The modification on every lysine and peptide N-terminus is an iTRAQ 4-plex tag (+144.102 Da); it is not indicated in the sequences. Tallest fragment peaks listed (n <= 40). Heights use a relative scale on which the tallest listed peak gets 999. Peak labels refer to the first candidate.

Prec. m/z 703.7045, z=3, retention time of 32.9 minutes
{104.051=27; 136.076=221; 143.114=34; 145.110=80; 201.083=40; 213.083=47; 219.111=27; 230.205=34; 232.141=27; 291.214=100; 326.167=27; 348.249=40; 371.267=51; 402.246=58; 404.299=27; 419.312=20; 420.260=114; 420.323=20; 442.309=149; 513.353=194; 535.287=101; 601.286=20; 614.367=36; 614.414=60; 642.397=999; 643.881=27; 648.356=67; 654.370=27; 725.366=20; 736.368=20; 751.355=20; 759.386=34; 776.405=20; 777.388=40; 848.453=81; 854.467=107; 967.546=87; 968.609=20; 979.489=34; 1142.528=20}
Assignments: 291.214 is y1+, 420.260 is y2+, 535.287 is y3+, 648.356 is y4+, 777.388 is y5+, 848.453 is y6+, 979.489 is y7+, 1142.528 is y8+, 371.267 is b2+, 442.309 is b3+, 513.353 is b4+, 642.397 is b5+, 854.467 is b7+, 967.546 is b8+, 402.246 is y2-H2O+, 759.386 is y5-H2O+, 725.366 is y11-H2O++, 230.205 is a1+, 201.083 is int. AE, 213.083 is int. PD, 326.167 is int. PDL, 104.051 is immonium M, 136.076 is immonium Y, 145.110 is cleaved tag
Shortlist:
1) ILAAEPDLYMAEIDEK: confident
Modifications: only the fixed ones
Mass error: -1.8 ppm
Intensity explained: 86%
Cleavages seen: 13 of 15
Taxon: Corchorus olitorius

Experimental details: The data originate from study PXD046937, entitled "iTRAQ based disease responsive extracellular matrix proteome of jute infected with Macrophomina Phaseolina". Taxon: Corchorus olitorius. Experimental condition: run type: fraction series; material: seedling extracellular matrix; extract: CaCl2-extracted cell wall proteins; itraq mix: uninfected control (114), Macrophomina phaseolina infected 24 h (115), 48 h (116), 96 h (117); fraction: SCX fraction 7. Digestion was done with trypsin. The instrument used was TripleTOF 6600.